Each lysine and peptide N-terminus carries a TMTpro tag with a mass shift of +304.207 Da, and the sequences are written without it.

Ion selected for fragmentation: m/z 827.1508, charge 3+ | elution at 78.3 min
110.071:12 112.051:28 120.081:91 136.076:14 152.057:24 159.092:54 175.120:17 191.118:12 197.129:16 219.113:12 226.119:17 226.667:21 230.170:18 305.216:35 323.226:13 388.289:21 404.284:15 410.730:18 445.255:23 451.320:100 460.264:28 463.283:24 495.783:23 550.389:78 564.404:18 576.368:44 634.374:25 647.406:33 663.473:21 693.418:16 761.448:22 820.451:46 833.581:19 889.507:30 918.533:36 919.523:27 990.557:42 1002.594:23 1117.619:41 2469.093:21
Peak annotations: 451.320 = y1+, 550.389 = y2+, 159.092 = W immonium, 576.368 = b3+, 1117.619 = b8+, 305.216 = whole tag, 647.406 = b4+, 889.507 = b6+, 463.283 = b2+, 1002.594 = b7+, 761.448 = b5+, 663.473 = y3+, 833.581 = y5+
Ranking:
1. SALANQIDWTEIGLIVK: 0.99
Chemical formula: C101[13C]14H189N23[15N]4O32
Monoisotopic mass: 2478.4343 Da
Mass error: -1.5 ppm
Matched intensity: 44%
Cleavages seen: 11 of 16
Protein match: Ribosome quality control complex subunit NEMF (NEMF, O60524)
Residues: 367-383
Species: Homo sapiens
Measured neutral mass: 2478.431 Da

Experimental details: The material is from Homo sapiens. The sample: strain: LNCaP; material: nuclear lysate. The enzyme used for digestion was trypsin. Setup: Orbitrap Exploris 480, HCD.